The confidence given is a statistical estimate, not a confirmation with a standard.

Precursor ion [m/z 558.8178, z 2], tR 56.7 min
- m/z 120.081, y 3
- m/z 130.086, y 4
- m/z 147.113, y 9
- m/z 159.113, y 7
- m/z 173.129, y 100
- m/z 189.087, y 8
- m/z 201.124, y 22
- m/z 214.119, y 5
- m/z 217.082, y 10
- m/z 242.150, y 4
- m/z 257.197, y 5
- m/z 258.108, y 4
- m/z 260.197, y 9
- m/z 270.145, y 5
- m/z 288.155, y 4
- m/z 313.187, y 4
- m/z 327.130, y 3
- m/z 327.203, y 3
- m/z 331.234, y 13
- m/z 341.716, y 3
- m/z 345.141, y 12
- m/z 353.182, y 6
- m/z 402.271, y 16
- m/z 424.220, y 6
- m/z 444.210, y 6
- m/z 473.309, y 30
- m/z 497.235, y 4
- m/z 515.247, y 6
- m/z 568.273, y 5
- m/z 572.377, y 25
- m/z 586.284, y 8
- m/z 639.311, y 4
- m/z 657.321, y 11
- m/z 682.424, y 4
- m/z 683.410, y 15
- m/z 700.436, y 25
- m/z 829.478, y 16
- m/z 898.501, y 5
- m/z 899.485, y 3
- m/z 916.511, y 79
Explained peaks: y1 (147.113), y2 (260.197), y3 (331.234), y4 (402.271), y5 (473.309), y6 (572.377), y7 (700.436), y8 (829.478), y9 (916.511), b2 (201.124), b3 (288.155), y1-NH3 (130.086), y7-NH3 (683.410), y9-H2O (898.501), y9-NH3 (899.485), b3-H2O (270.145), a2 (173.129), internal SE-CO (189.087), internal AAA (214.119), internal SE (217.082), internal VAA (242.150), internal EQ (258.108), internal VAAA (313.187), internal SEQ-H2O (327.130), internal AAAL (327.203), internal SEQ (345.141), internal SEQV (444.210)
Ranked matches:
1. SLSEQVAAALK: 99%
PTMs: none
Calculated monoisotopic mass: 1115.6186 Da
Mass error: +2.2 ppm
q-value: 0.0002
Protein's organism: Homo sapiens
Order not fixed by the main ion series: S1-L2

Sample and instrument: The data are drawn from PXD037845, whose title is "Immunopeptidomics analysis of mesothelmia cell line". The sample was prepared from Homo sapiens. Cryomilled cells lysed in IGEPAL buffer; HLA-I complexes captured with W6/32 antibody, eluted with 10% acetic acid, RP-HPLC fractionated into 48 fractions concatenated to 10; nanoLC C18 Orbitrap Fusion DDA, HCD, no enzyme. Which protease was used? None; the peptides were measured undigested. What were the spectra measured on? Orbitrap Fusion.